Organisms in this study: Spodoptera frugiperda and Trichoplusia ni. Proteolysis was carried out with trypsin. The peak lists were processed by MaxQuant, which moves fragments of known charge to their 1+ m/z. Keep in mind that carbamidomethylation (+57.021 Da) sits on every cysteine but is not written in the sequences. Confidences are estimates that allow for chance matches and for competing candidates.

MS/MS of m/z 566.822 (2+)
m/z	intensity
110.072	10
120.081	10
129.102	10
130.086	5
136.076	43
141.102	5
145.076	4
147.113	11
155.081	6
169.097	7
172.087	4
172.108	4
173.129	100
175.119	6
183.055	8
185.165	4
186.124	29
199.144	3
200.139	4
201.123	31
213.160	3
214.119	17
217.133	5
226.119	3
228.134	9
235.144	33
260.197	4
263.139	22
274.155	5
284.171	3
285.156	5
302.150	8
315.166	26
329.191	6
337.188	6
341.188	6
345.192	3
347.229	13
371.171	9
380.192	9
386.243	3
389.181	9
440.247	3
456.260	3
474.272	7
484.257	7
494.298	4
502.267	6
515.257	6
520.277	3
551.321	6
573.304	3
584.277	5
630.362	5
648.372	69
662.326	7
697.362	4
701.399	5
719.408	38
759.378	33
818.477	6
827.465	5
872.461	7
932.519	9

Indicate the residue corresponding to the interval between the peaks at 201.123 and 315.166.
A residue mass of 114.043, that of asparagine (N), matches the observed gap of 114.043.

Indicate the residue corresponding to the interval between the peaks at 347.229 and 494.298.
Subtraction gives 147.069, which matches the residue mass of phenylalanine (F) (147.068).

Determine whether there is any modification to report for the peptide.
The answer is no.

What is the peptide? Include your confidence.
SLNVAPGFSLK
Confidence: 99%
Could also be: none

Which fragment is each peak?
147.113 y_1, 260.197 y_2, 347.229 y_3, 494.298 y_4, 551.321 y_5, 648.372 y_6, 719.408 y_7, 818.477 y_8, 932.519 y_9, 201.123 b_2, 315.166 b_3, 129.102 y_1-H2O, 130.086 y_1-NH3, 630.362 y_6-H2O, 701.399 y_7-H2O, 173.129 a_2, 141.102 int AP-CO, 155.081 int PG, 169.097 int AP, 186.124 int NV-CO, 200.139 int LN-CO, 214.119 int NV, 226.119 int APG, 228.134 int LN, 285.156 int NVA, 302.150 int PGF, 389.181 int PGFS, 502.267 int PGFSL, 120.081 imm(F)

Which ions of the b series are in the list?
b2 and b3.

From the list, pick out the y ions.
y1, y2, y3, y4, y5, y6, y7, y8 and y9.

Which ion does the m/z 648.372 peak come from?
The peak at m/z 648.372 is y_6: the last 6 residues (PGFSLK), charge 1+.